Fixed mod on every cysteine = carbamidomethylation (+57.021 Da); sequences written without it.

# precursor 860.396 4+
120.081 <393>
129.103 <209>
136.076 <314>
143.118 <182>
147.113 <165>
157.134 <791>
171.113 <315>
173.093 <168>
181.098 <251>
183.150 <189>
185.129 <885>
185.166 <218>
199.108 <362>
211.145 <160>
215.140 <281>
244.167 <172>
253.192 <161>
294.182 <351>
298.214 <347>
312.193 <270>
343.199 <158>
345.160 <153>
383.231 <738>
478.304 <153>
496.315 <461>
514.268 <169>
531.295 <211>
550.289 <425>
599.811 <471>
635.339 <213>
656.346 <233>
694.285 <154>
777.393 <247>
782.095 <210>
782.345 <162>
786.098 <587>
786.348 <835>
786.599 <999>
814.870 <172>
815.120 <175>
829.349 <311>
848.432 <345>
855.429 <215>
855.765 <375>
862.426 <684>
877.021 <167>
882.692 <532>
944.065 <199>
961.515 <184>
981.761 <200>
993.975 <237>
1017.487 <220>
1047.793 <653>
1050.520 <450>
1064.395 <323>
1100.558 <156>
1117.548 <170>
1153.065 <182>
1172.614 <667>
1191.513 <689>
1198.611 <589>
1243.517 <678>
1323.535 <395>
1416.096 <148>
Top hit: ALIPTLAICPNCGAWHVYHTVCGECGYYR
How sure: probable
Modified residues: only the fixed ones; Molecular formula: C152H224N42O42S4; Explained intensity: 48%; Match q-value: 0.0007
Assigned peaks:
mz,ion
1064.395,y8
1243.517,y20^2+
829.349,y20^3+
1323.535,y21^2+
882.692,y21^3+
944.065,y23^3+
981.761,y24^3+
1047.793,y26^3+
786.098,y26^4+
185.129,b2
298.214,b3
496.315,b5
478.304,b5-H2O
157.134,a2
294.182,int. IPT-H2O
312.193,int. IPT
345.160,int. AIC
383.231,int. PTLA
656.346,int. PTLAIC
136.076,imm(Y)
786.348,y26^4+ isotope
786.599,y26^4+ 2nd isotope

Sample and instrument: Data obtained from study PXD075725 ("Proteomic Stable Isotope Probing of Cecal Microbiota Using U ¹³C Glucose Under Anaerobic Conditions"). Conditions of this sample: organism: mouse cecal microbiota; treatment: 100% U-13C glucose labelling; medium: deoxygenated M9 medium with 0.3 g/L sodium thioglycolate; setting: anaerobic incubation. Peptides were generated by digestion with trypsin. Peptides were fragmented with HCD and the spectra were recorded on Orbitrap Fusion Lumos.